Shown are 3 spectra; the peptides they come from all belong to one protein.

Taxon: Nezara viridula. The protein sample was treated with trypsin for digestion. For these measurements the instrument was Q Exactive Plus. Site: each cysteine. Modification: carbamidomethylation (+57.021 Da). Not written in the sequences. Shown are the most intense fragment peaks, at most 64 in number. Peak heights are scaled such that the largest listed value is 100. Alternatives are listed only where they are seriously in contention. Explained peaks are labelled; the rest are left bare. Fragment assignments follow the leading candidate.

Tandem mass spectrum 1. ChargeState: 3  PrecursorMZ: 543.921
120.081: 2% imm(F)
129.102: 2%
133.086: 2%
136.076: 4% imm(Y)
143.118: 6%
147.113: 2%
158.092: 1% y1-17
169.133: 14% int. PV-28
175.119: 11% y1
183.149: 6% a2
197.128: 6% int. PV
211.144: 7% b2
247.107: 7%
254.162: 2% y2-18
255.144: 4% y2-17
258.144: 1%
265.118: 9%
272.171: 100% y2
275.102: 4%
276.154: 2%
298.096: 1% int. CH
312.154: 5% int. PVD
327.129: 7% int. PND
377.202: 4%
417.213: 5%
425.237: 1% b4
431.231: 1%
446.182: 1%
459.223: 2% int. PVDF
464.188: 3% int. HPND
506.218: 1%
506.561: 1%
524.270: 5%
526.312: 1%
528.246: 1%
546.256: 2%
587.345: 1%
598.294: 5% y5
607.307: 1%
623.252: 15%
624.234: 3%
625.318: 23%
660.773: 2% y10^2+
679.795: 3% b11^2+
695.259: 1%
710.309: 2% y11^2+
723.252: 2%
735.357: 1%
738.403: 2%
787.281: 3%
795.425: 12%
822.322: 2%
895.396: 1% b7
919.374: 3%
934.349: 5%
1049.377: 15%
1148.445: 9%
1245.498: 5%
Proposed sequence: LPVDFYCHPNDPR - 0.99

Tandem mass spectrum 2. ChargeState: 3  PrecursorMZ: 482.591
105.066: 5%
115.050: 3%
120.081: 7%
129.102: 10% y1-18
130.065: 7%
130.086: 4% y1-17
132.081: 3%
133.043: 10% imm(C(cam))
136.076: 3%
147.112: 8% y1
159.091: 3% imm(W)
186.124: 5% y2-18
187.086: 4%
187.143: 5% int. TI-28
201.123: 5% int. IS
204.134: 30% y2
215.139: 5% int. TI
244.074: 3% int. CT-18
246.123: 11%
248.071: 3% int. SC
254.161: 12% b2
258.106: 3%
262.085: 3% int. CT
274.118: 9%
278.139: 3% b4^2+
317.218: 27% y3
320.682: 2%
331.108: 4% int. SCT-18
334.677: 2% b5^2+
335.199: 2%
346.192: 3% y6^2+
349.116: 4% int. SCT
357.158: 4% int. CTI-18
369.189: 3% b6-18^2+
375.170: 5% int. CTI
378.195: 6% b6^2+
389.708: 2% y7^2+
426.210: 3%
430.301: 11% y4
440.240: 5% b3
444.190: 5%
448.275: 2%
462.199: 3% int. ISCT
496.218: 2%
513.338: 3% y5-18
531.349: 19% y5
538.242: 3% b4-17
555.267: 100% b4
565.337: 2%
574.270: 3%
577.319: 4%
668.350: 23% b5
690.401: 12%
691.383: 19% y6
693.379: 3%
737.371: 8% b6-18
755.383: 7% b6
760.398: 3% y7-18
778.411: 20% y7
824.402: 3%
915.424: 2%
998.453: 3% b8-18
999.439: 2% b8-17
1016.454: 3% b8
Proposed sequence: RPWDISCTIIGK - 0.99

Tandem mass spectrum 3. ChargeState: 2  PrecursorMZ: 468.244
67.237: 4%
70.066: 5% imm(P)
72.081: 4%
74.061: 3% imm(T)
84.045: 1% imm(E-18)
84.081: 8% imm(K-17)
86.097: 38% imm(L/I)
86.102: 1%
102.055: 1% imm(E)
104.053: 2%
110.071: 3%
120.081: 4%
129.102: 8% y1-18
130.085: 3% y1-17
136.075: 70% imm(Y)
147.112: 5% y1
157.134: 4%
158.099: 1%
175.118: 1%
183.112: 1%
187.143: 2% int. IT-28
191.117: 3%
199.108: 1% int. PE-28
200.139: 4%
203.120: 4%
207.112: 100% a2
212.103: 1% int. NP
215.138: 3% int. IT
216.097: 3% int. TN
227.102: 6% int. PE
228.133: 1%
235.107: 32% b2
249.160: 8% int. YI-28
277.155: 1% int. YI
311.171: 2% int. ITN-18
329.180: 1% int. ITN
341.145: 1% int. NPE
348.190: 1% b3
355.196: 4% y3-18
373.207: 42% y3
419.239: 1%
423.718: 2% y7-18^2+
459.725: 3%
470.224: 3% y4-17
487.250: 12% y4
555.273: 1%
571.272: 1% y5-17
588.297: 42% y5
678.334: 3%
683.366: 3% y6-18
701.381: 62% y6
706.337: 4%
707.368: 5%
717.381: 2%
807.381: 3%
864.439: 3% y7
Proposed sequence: AYITNPEK - 0.99

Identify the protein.
Uncharacterized protein (NEZAVI_LOCUS6971, A0A9P0H836).

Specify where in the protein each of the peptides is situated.
LPVDFYCHPNDPR (88-100), AYITNPEK (155-162), RPWDISCTIIGK (298-309).

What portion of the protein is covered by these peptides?
Together they cover 33 out of 320 residues (10%).